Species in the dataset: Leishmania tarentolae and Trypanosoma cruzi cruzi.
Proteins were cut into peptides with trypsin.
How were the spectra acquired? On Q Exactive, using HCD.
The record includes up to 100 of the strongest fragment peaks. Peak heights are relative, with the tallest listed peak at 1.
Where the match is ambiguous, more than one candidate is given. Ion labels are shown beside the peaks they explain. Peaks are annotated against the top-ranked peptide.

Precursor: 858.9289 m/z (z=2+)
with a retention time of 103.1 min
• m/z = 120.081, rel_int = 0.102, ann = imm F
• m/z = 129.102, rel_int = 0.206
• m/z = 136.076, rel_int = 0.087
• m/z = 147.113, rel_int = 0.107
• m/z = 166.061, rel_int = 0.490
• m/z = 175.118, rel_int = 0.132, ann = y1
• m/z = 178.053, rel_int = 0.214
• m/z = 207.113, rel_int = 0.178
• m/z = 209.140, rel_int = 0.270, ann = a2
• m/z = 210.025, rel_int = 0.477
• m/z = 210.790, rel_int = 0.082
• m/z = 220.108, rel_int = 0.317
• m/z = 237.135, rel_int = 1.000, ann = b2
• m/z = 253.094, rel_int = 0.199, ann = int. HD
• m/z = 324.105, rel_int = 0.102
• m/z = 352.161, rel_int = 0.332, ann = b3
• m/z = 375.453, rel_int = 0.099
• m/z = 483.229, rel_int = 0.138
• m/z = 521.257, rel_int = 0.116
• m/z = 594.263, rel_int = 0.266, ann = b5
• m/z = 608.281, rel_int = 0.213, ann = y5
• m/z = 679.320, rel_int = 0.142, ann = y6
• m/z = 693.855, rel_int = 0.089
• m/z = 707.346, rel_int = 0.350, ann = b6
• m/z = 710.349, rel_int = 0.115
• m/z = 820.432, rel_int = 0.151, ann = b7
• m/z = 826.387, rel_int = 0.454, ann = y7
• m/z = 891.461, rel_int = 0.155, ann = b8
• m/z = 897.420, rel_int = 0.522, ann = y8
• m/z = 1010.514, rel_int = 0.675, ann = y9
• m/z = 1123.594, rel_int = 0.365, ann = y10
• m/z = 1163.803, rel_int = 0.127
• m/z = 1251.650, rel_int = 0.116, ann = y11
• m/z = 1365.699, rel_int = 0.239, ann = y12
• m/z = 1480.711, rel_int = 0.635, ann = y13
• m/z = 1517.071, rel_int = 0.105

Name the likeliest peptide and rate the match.
- VHDNQLLAFASVC(cam)SR (99%)